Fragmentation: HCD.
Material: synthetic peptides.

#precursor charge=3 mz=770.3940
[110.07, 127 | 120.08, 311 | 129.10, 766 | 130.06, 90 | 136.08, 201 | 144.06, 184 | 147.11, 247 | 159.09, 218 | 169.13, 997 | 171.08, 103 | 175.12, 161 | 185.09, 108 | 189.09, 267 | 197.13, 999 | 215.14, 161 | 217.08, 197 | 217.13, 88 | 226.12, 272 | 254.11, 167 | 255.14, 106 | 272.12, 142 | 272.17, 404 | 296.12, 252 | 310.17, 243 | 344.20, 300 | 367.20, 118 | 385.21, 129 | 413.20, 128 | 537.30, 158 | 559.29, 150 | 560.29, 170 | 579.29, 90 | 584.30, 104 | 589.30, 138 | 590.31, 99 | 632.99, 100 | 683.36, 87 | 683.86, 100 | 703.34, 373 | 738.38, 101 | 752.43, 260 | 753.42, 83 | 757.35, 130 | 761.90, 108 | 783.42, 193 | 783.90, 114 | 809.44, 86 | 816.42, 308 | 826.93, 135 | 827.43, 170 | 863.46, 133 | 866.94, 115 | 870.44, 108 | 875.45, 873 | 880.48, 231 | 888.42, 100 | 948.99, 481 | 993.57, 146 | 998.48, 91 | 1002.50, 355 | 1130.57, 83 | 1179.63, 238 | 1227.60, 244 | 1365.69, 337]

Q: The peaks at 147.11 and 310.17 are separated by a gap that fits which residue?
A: A difference of 163.06 is observed; it matches tyrosine (Y), residue mass 163.06.

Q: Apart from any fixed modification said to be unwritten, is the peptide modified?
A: No, none to report.

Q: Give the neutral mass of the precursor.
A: 2308.160 Da. Working: subtract the proton mass 1.00728 from the m/z, then multiply by 3.

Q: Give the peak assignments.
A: 875.45: y16++, 129.10: y1-H2O, 948.99: y17++, 1365.69: y12, 120.08: immonium F, 344.20: int. PVF, 189.09: a2, 752.43: y6, 296.12: b3-H2O, 147.11: y1, 310.17: y2, 1179.63: y10, 880.48: y7, 136.08: immonium Y, 217.08: b2, 783.42: y14++, 827.43: y15++ 13C, 254.11: int. PSS-H2O, 537.30: y4, 993.57: y8, 272.12: int. PSS, 826.93: y15++, 863.46: y7-NH3, 385.21: a4, 413.20: b4, 866.94: y16-NH3++, 683.86: y12++ 13C, 590.31: y10++, 683.36: y12++

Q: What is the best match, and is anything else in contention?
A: DTPVFPSSLGEGEIQSKNLYK, near certain, 99%

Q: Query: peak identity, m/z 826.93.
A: The ion observed at m/z 826.93 is y15++. It represents the last 15 residues (SSLGEGEIQSKNLYK), charge 2+.

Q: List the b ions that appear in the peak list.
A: b2 and b4.

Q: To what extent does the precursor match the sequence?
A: A theoretical m/z of 770.3935 puts the error at +0.6 ppm.

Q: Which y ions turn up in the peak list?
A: y1, y2, y4, y6, y7, y8, y10, y12, y14, y15, y16 and y17.